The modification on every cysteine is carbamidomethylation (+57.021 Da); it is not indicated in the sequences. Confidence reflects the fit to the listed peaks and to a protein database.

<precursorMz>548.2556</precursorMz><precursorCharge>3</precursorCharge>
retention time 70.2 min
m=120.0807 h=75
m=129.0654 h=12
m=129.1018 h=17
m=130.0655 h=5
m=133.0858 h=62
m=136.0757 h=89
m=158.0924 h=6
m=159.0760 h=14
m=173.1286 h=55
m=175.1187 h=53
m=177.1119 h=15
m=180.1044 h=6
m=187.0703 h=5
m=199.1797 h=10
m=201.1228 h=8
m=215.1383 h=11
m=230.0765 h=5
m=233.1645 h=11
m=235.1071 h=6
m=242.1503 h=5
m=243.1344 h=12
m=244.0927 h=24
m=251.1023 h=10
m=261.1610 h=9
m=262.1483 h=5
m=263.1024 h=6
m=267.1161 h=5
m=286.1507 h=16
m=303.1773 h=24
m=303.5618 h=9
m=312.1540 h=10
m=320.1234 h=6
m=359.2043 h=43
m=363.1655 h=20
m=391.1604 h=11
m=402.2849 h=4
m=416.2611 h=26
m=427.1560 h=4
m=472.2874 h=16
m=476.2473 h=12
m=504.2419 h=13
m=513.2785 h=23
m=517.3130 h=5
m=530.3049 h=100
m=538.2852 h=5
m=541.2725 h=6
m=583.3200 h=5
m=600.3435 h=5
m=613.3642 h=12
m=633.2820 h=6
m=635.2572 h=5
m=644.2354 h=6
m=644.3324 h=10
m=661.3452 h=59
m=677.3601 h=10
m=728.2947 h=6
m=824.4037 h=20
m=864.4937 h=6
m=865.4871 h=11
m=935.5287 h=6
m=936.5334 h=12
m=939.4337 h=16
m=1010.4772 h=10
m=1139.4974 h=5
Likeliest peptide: AGDFLEAN[Deamidated]YMNLQR
Confidence: confident, 99%
Other contenders: nothing close
Molecular formula: C71H107N19O24S
Intensity explained: 64%
Protein's organism: Homo sapiens
Assigned peaks: [(530.3049, "y4+"), (136.0757, "imm. Y"), (120.0807, "imm. F"), (661.3452, "y5+"), (175.1187, "y1+"), (416.2611, "y3+"), (244.0927, "b3+"), (303.1773, "y2+"), (513.2785, "y4-NH3+"), (824.4037, "y6+"), (363.1655, "a4+"), (286.1507, "y2-NH3+"), (939.4337, "y7+"), (159.0760, "int AN[Deamidated]-CO"), (504.2419, "b5+"), (476.2473, "a5+"), (129.0654, "b2+"), (243.1344, "int LE"), (233.1645, "int FL-CO"), (215.1383, "int LE-CO"), (391.1604, "b4+"), (1010.4772, "y8+"), (261.1610, "int FL"), (158.0924, "y1-NH3+"), (235.1071, "int DF-CO"), (633.2820, "b6+"), (263.1024, "int DF"), (320.1234, "int GDF"), (242.1503, "int LQ"), (187.0703, "int AN[Deamidated]")]

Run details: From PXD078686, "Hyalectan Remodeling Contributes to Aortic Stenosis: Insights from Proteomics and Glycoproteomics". Species: Homo sapiens. Human aortic valve leaflets from heart transplant donors (controls) and from patients with calcific aortic valve disease, the latter split into noncalcified and calcified regions, were profiled by extracellular matrix proteomics to study hyalectan remodelling. This dataset holds the guanidine hydrochloride (core matrisome) extracts. Proteins were cut into peptides with trypsin. Instrument used: Q Exactive HF. Fragmentation used: HCD.